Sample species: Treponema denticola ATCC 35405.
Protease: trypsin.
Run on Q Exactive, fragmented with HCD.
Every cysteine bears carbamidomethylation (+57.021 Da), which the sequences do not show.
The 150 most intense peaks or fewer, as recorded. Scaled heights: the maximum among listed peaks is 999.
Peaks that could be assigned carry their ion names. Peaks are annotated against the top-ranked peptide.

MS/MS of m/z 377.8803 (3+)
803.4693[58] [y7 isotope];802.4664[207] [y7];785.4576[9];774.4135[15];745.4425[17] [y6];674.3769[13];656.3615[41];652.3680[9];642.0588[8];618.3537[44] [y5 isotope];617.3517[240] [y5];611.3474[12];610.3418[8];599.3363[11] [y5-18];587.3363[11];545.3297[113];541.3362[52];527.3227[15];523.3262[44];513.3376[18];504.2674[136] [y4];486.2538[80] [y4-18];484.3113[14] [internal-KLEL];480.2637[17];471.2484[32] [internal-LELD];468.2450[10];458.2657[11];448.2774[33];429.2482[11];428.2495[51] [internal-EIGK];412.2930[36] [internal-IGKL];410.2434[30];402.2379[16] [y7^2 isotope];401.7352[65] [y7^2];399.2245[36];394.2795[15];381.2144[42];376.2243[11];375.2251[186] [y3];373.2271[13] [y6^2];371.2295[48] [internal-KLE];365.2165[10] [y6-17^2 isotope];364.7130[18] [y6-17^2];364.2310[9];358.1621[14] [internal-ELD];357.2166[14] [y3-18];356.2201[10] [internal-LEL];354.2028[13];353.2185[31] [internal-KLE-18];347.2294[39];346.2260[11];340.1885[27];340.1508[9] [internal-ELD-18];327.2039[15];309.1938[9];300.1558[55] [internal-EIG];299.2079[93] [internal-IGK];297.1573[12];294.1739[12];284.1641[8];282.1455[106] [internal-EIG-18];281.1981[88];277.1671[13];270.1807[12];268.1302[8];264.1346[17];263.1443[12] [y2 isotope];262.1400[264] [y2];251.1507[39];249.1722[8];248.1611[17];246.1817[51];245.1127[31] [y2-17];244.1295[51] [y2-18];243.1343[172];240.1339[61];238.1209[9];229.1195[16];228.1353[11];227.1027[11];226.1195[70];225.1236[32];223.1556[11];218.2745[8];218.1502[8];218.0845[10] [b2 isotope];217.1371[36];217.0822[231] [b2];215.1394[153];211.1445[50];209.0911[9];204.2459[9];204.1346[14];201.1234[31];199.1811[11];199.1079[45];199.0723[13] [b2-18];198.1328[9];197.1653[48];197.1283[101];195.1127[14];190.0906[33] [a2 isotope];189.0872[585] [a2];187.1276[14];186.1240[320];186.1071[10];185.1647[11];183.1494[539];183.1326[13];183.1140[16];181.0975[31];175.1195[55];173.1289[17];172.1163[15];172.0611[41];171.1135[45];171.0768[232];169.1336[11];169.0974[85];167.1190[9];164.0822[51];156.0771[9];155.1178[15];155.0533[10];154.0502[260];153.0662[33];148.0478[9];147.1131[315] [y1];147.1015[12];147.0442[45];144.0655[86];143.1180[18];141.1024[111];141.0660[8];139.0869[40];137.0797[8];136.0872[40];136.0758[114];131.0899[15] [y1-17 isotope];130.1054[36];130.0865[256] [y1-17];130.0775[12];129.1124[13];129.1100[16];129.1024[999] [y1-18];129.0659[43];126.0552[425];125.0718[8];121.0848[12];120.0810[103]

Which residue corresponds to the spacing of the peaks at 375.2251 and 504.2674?
The difference is 129.0423, which corresponds to glutamate (E), residue mass 129.0426.

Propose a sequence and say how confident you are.
SEIGKLELDK, probability 99%

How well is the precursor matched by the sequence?
The m/z calculates to 377.8800, so the error is +0.7 ppm.

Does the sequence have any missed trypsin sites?
1, on the C-terminal side of K5.